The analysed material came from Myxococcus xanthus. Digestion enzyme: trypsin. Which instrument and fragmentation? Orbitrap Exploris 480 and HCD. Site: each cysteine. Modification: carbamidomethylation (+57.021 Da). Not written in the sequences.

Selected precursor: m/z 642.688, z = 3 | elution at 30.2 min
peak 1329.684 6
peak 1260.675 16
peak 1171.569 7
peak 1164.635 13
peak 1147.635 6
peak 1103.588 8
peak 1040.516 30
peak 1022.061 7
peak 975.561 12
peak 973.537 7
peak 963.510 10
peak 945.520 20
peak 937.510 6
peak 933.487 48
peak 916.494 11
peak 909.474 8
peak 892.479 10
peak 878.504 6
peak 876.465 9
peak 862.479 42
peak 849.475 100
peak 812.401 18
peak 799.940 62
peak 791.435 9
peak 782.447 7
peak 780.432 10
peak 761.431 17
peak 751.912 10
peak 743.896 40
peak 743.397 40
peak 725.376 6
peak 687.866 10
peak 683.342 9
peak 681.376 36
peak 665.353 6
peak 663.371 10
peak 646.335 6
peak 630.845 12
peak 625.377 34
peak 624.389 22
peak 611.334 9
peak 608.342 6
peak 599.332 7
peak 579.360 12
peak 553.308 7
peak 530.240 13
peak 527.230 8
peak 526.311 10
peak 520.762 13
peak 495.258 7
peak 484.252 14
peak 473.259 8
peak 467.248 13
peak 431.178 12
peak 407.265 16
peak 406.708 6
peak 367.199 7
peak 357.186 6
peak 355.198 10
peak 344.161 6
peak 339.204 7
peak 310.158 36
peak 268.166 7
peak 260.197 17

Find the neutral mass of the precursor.
1925.042 Da, from (m/z − 1.00728) × 3.

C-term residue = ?
K, lysine.

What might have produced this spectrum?
EVVIRPEGLGDK[Biotin]FLK
Match confidence: very likely

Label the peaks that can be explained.
260.197 = y2+, 339.204 = b6-NH3++, 407.265 = y3+, 467.248 = y6++, 527.230 = internal GDK[Biotin], 579.360 = b5-H2O+, 665.353 = y10++, 743.397 = y11++, 743.896 = y11++ isotope, 761.431 = y4+, 791.435 = y12-NH3++, 799.940 = y12++, 849.475 = y13++, 862.479 = b8-H2O+, 876.465 = y5+, 933.487 = y6+, 975.561 = b9-H2O+, 1103.588 = y8+, 1329.684 = y10+

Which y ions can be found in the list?
y2, y3, y4, y5, y6, y8, y10, y11, y12 and y13.

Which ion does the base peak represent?
m/z 849.475 represents y13++, namely the last 13 residues (VIRPEGLGDKFLK), charge 2+.

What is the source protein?
Uncharacterized protein (BHS09_04940, A0AAE6KQS8), residues 116 to 130 (not unique: other genes encoding it, 1).